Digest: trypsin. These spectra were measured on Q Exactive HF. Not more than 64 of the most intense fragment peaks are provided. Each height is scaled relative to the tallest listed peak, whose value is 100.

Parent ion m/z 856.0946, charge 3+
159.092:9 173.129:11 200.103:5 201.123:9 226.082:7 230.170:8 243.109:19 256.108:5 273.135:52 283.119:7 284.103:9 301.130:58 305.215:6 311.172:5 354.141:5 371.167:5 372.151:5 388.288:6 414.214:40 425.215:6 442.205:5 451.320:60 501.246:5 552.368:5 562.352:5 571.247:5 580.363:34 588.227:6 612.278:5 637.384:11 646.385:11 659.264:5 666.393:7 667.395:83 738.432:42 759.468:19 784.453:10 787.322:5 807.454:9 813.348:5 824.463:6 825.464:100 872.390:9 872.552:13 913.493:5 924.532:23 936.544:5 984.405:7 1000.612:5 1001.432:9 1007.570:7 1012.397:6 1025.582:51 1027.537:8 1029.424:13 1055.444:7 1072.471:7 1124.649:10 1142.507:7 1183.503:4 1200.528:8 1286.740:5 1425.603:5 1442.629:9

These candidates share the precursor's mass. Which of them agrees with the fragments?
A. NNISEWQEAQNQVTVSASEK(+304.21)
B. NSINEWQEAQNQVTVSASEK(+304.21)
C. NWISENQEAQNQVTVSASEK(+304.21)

C
Counting the matched b and y ions gives 13 for A, 13 for B and 16 for C.

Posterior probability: 0.99
Peak identities: 159.092 imm(W) | 173.129 int IS-28 | 200.103 int AQ | 201.123 int IS | 243.109 int NQ | 273.135 a2 | 283.119 b2-18 | 284.103 b2-17 | 301.130 b2 | 305.215 cleaved tag | 354.141 int ENQ-18 | 371.167 int QNQ | 372.151 int ENQ | 414.214 b3 | 442.205 int AQNQ | 451.320 y1 | 501.246 b4 | 562.352 y2-18 | 580.363 y2 | 612.278 b5-18 | 667.395 y3 | 738.432 y4 | 807.454 y5-18 | 825.464 y5 | 872.390 b7 | 924.532 y6 | 984.405 b8-17 | 1001.432 b8 | 1007.570 y7-18 | 1025.582 y7 | 1055.444 b9-17 | 1072.471 b9 | 1124.649 y8 | 1183.503 b10-17 | 1200.528 b10 | 1425.603 b12-17 | 1442.629 b12